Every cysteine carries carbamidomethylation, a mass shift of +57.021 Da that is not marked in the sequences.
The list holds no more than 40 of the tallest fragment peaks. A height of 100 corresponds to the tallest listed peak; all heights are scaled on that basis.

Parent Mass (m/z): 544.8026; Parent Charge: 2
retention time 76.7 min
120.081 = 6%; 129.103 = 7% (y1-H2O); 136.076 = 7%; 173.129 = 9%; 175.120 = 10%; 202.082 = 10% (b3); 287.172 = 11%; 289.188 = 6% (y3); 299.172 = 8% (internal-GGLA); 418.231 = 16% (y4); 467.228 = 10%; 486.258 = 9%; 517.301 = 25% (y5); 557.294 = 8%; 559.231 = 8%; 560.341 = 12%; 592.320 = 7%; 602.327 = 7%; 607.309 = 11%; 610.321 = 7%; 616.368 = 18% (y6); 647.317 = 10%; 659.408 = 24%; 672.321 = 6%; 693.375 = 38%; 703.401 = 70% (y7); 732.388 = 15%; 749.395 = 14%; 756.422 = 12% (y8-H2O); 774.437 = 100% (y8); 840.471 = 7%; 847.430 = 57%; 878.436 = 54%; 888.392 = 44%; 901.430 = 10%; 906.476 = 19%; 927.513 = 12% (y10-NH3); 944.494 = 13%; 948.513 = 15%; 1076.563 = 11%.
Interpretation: SGGLASVVEAAK 99%
Mods: none
Share of listed intensity explained: 38%
Bonds covered: 7 of 11
Taxon: Toxoplasma gondii
Neutral mass: 1087.591 Da
Residues the ladder does not order: S1-G3, A10-K12

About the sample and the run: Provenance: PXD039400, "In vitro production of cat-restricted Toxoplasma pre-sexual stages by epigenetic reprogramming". Organisms in this study: Homo sapiens and Toxoplasma gondii RH. Sample conditions: strain: RH AP2XII-1 mAID / AP2XI-2 mAID; material: infected human foreskin fibroblast cells; genotype: AP2XII-1 and AP2XI-2 conditional double knockdown (auxin-inducible degron); treatment: indole-3-acetic acid (AP2 depletion); time: 48 h; medium: DMEM with 10% fetal bovine serum. Proteins were digested with trypsin. Data were collected on Q Exactive HF.